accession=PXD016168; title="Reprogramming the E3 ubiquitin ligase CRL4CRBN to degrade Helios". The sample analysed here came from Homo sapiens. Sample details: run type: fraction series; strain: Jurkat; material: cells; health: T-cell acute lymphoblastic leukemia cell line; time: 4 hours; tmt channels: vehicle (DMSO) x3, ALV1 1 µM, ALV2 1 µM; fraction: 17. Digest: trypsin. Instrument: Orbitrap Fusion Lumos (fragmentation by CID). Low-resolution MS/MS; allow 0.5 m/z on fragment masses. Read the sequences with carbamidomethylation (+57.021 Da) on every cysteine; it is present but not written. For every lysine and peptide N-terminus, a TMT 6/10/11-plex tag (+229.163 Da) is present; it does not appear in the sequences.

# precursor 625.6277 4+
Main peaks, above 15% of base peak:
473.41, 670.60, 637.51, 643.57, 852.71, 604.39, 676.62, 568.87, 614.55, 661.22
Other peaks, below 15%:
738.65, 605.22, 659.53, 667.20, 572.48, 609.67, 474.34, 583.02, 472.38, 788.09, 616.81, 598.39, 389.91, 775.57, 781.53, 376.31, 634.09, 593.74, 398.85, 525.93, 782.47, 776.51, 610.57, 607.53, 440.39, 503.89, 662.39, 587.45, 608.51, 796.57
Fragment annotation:
m/z 376.31: y1 +K
m/z 473.41: y2 +P
m/z 572.48: y3 +V
m/z 659.53: y4 +S
m/z 796.57: y5 +H
m/z 634.09: y9^2+
m/z 472.38: b2 +IE
m/z 738.65: b9^2+
m/z 788.09: b10^2+ +V
m/z 852.71: b11^2+ +E
m/z 614.55: b12^3+ +H
m/z 643.57: b13^3+ +S
m/z 676.62: b14^3+ +V
m/z 474.34: y2 isotope
Ranked matches:
  IELHGKPIEVEHSVPK [high]
Molecular formula: C106[13C]12H194N25[15N]3O30 | Calculated mass: 2498.4829 Da | Mass error: -0.5 ppm | Backbone bonds with an ion: 9 of 15 | From protein: Insulin-like growth factor 2 mRNA-binding protein 3 (IGF2BP3, O00425) | Organism: Homo sapiens | Residues whose order the peaks leave open: I1-E2, L3-P7, I8-E9